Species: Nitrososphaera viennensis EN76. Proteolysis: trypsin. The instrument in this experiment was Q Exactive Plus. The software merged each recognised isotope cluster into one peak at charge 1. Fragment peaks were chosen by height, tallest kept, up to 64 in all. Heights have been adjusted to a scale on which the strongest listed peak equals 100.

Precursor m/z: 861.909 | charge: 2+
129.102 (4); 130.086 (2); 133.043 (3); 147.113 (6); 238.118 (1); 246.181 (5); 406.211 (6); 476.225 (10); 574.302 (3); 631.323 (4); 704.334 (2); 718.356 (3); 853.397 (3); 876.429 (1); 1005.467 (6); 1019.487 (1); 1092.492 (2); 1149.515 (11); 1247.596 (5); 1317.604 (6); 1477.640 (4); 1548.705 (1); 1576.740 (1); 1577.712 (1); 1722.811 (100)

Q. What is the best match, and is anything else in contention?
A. RGFDVETAESGPAC(+57.02)VK
Probability: 99%

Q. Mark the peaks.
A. 147.11 y1, 246.18 y2, 406.21 y3, 574.30 y5, 631.32 y6, 718.36 y7, 1019.49 y10, 1247.60 y12, 476.23 b4, 704.33 b6, 876.43 b8, 1005.47 b9, 1092.49 b10, 1149.52 b11, 1317.60 b13, 1477.64 b14, 129.10 y1-H2O, 130.09 y1-NH3, 1548.71 y15-H2O, 853.40 parent-NH3^2, 1722.81 parent, 133.04 Imm-C(cam)

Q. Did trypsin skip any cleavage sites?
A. Number missed: 1, directly after R1.